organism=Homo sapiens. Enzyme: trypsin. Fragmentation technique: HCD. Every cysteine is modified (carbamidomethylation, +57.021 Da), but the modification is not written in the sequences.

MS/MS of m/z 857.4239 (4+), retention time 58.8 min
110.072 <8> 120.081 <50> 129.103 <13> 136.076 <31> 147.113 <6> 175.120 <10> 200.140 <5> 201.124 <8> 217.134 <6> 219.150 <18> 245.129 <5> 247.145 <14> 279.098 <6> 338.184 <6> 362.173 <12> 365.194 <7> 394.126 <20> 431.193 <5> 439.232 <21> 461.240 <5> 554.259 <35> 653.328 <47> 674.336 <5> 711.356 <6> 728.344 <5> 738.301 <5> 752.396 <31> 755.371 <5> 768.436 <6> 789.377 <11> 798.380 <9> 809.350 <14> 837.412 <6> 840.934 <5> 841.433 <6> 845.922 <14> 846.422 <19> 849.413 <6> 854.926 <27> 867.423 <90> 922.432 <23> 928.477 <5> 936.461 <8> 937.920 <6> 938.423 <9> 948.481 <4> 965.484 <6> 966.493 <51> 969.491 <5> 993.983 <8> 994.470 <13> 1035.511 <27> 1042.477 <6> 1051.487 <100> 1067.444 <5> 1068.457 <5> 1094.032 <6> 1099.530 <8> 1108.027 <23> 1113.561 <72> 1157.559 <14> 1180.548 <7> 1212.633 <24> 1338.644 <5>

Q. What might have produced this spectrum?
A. NLHEEDALLKEESSIYDDIVFVDVVDTYR [firm]

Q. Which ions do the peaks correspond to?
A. 1051.487 [b18++], 867.423 [y7], 1113.561 [y9], 966.493 [y8], 120.081 [imm(F)], 653.328 [y5], 554.259 [y4], 752.396 [y6], 136.076 [imm(Y)], 1035.511 [b9], 854.926 [b15++], 1212.633 [y10], 1108.027 [b19++], 922.432 [b8], 439.232 [y3], 394.126 [int YDD], 846.422 [b15-H2O++ isotope], 219.150 [int VF-CO], 1157.559 [b20++], 247.145 [int VF], 845.922 [b15-H2O++], 809.350 [b7], 362.173 [int FVD], 789.377 [b14-H2O++], 175.120 [y1], 798.380 [b14++], 936.461 [b16++], 110.072 [imm(H)], 201.124 [int SI], 365.194 [b3], 338.184 [y2], 849.413 [y7-H2O], 279.098 [int YD], 1042.477 [b18-H2O++], 711.356 [b12++], 738.301 [b6], 200.140 [a2], 461.240 [int VFVD], 948.481 [y8-H2O]

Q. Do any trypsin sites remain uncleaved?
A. missed=1; after K10.